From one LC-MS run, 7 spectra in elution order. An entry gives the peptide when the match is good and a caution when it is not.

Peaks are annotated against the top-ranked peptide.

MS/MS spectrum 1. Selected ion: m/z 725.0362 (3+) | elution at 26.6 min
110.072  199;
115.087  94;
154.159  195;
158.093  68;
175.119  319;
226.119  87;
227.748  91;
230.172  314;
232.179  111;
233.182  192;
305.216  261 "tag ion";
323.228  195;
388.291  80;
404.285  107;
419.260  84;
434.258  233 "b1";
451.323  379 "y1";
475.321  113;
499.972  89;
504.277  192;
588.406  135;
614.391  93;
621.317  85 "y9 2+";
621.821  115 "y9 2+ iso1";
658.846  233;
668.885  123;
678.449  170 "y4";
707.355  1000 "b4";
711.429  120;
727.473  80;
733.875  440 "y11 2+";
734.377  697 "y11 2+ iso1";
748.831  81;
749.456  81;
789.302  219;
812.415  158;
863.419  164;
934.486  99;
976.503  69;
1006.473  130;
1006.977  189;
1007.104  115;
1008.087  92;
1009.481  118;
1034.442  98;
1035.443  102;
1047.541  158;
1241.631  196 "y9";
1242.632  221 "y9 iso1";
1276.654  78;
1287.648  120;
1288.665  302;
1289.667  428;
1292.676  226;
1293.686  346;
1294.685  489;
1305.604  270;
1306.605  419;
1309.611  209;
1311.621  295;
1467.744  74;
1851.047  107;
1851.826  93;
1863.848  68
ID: (+304.21)-EASDPQPEEADGGLK(+304.21) + a sodium ion in place of a proton (+21.982 Da) (site open)
Estimated probability: 40%

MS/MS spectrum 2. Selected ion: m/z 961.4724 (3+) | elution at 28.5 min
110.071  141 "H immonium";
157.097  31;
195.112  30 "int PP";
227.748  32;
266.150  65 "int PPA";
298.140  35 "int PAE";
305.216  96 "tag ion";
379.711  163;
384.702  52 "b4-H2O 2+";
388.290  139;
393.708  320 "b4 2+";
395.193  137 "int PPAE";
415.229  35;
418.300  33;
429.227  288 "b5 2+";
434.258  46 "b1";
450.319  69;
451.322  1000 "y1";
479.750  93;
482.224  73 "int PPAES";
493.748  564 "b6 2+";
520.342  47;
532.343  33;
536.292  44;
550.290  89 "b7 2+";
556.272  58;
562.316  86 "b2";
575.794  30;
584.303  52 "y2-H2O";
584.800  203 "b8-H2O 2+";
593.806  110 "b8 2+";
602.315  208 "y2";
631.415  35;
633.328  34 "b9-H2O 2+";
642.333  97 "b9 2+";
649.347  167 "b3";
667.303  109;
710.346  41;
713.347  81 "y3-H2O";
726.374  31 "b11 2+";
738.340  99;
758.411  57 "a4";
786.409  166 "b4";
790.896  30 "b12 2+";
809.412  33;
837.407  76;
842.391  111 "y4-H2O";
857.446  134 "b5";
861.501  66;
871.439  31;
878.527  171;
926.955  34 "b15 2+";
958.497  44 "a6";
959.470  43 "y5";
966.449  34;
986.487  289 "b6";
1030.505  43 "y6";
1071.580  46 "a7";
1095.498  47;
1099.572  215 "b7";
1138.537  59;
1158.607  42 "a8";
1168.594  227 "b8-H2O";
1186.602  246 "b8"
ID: (+304.21)-EQSHAEISPPAESGQAVEEC(+47.98)K(+304.21)
Estimated probability: 90%
Modifications: a TMTpro tag on the N-terminus, trioxidation on C20 and a TMTpro tag on K21
Explained intensity: 78%
Order not shown by the fragments: P10-A11, S13-Q15, V17-E19

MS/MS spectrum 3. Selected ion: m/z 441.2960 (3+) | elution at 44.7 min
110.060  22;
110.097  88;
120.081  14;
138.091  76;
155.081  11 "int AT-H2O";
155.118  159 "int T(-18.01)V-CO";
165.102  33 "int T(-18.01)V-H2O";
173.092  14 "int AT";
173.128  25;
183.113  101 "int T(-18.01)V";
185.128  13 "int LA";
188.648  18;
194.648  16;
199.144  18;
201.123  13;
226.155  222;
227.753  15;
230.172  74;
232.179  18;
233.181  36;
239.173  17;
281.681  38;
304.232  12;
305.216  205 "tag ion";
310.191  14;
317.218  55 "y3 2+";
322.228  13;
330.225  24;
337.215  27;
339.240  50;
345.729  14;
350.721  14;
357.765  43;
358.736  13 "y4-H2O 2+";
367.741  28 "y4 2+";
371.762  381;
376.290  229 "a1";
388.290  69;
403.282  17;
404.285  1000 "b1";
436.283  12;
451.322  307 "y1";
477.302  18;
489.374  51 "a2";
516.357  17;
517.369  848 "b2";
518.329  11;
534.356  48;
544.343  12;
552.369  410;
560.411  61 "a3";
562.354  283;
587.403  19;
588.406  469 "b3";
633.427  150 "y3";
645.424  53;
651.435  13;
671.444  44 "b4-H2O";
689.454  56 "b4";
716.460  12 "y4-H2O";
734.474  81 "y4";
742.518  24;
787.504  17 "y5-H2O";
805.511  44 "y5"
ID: (+304.21)-VLATT(-18.01)VK(+304.21)
Estimated probability: 85%
Modifications: a TMTpro tag on the N-terminus, dehydration on T5 and a TMTpro tag on K7
Explained intensity: 63%
Order not shown by the fragments: T5-V6

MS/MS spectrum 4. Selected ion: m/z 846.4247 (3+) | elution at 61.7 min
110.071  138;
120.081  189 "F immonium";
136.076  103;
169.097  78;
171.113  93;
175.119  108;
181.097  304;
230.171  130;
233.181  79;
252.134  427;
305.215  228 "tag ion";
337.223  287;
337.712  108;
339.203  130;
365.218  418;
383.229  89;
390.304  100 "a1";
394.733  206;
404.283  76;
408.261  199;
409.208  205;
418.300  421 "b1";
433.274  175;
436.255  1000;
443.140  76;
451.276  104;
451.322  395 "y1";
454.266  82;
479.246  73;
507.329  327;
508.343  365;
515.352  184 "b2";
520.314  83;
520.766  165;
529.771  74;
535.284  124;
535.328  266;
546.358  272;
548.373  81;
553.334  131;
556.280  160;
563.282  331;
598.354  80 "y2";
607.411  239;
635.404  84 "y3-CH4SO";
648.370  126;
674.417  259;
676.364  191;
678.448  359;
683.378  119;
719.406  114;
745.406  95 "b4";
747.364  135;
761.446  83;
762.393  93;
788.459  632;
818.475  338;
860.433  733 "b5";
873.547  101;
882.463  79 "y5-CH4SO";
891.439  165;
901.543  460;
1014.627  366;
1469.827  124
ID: (+304.21)-LPDDDPTAVAGSFSC(+57.02)TM(+15.99)K(+304.21) picked at isotope +1
Estimated probability: 80%

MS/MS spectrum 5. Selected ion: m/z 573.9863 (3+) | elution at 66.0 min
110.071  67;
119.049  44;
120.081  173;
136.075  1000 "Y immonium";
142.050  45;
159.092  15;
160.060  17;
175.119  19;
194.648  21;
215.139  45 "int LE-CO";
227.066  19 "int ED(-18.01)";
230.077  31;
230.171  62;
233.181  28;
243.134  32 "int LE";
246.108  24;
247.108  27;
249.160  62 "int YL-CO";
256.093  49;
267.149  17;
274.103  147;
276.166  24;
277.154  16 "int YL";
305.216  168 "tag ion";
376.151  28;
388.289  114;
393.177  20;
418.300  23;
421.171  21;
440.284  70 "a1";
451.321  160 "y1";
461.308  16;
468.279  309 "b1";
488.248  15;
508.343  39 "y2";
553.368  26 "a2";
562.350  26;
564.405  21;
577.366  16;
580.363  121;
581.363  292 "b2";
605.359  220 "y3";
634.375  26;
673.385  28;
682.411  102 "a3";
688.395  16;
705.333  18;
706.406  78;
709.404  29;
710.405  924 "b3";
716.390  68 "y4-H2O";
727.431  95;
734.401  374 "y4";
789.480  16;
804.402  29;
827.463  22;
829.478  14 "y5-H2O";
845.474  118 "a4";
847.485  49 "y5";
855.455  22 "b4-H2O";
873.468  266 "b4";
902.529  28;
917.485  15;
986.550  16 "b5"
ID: (+304.21)-YLEYLED(-18.01)GK(+304.21)
Estimated probability: 85%
Modifications: a TMTpro tag on the N-terminus, dehydration on D7 and a TMTpro tag on K9
Explained intensity: 73%
Order not shown by the fragments: none

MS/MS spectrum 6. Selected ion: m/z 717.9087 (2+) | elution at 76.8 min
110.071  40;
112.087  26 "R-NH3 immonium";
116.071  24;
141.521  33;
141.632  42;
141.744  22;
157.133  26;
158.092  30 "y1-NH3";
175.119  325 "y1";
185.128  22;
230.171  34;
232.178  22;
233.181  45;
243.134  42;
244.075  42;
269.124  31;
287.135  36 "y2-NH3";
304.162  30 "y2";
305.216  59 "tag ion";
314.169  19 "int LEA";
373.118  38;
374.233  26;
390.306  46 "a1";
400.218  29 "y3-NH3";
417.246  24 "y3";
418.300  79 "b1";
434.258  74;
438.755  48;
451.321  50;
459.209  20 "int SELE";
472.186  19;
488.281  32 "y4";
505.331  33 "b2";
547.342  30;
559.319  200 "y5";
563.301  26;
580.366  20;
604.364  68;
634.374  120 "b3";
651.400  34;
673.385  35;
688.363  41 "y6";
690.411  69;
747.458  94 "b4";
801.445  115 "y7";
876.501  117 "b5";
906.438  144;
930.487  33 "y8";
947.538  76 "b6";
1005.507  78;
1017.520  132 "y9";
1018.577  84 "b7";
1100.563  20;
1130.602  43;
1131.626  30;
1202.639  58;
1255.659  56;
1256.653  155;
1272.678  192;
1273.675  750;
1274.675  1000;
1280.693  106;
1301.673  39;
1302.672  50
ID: (+304.21)-LSELEAALQ(+0.98)R
Estimated probability: 99%
Modifications: a TMTpro tag on the N-terminus and deamidation on Q9
Explained intensity: 33%
Order not shown by the fragments: none

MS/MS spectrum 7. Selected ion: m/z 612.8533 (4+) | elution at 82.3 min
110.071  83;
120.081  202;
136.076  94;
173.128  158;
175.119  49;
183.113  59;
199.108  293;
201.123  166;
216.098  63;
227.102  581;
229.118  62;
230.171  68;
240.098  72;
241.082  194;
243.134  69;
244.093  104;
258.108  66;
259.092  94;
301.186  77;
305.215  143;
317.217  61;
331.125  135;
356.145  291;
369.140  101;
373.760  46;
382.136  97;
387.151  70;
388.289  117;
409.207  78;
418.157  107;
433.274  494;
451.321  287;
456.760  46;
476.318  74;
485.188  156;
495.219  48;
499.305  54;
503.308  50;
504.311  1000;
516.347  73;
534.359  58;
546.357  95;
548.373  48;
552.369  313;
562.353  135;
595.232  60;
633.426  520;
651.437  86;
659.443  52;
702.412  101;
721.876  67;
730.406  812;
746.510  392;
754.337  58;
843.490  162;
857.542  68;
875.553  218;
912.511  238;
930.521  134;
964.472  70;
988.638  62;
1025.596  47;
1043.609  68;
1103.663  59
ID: unknown

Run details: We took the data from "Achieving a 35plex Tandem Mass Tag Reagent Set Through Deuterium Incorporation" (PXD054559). The origin of the sample is Homo sapiens. Experimental condition: material: cells. The enzyme used for digestion was trypsin. Fragmentation was done with HCD.